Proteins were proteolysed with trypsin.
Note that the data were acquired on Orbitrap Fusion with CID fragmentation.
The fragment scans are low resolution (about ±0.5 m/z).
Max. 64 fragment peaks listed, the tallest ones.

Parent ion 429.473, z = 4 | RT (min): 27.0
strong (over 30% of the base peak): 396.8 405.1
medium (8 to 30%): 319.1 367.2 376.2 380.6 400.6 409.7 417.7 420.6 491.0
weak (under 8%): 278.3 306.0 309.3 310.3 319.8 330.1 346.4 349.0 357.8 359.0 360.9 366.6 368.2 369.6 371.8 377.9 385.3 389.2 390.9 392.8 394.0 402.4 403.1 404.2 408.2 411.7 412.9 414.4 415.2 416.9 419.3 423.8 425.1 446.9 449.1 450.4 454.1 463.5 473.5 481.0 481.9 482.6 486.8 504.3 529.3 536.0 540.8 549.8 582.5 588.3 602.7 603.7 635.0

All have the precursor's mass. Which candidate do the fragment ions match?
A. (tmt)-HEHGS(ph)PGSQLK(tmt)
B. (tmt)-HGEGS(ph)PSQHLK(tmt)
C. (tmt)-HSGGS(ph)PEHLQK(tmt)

C, (tmt)-HSGGS(ph)PEHLQK(tmt). How many b and y ions does each candidate match? 9 for A, 11 for B and 17 for C.

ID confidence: 95%
Identified fragments: 319.1 = b5-H3PO4²⁺; 367.2 = b1; 376.2 = y1; 405.1 = parent-H3PO4⁴⁺; 491.0 = y6²⁺; 504.3 = y2